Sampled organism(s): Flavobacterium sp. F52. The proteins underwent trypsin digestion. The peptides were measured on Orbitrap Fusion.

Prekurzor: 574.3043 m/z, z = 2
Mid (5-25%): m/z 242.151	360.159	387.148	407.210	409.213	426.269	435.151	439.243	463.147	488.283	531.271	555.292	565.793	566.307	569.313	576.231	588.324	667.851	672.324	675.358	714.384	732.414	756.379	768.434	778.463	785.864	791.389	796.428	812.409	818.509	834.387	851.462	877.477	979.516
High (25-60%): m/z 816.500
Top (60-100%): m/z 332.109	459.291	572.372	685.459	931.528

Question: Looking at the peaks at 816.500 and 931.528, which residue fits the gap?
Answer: A difference of 115.028 is observed; it matches aspartate (D), residue mass 115.027.

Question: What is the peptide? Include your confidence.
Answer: SEDMILGALAK
Certainty: very high, 99%
Also possible: none in contention

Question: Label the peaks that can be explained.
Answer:
* 459.291 = y5
* 572.372 = y6
* 685.459 = y7
* 816.500 = y8
* 931.528 = y9
* 332.109 = b3
* 463.147 = b4
* 576.231 = b5
* 435.151 = a4
* 565.793 = prec-NH3 2+
* 242.151 = int LGA
* 360.159 = int DMI